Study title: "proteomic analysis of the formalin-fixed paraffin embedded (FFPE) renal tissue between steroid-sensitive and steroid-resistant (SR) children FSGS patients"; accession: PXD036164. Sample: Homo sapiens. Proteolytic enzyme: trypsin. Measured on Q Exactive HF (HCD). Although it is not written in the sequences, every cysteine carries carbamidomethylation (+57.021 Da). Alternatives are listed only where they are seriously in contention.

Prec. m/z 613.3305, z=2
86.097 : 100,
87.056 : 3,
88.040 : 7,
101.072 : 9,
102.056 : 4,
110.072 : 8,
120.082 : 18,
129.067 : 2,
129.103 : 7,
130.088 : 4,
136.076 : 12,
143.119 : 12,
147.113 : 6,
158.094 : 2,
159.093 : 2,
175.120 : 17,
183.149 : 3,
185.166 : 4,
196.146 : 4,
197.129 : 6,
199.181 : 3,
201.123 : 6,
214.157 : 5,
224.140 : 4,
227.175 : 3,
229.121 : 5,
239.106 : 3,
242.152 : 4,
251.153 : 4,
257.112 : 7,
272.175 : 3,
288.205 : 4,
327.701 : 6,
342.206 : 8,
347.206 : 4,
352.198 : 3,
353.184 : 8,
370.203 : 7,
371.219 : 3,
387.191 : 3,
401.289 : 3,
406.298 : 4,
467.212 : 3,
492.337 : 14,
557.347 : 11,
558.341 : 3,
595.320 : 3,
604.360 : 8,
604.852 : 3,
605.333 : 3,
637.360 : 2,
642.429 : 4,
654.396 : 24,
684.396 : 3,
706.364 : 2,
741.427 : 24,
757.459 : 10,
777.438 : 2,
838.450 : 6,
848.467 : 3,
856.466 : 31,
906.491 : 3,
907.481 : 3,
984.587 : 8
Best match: (+27.99)-LDIDSPPITAR, probable
Precursor mass error: +9.3 ppm
Backbone bonds with an ion: 7 of 10
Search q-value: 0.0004
Stretches of unproven order: L1-D2, P7-I8, T9-A10
Ions assigned:
immonium L/I: 86.097
immonium D: 88.040
y1-17: 158.094
y1: 175.120
a2: 229.121
b2-18: 239.106
b2: 257.112
y6(2+): 327.701
a3: 342.206
y3: 347.206
b3: 370.203
y7(2+): 371.219
b4-18: 467.212
y5: 557.347
y6-17: 637.360
y6: 654.396
y7: 741.427
y8-18: 838.450
y8: 856.466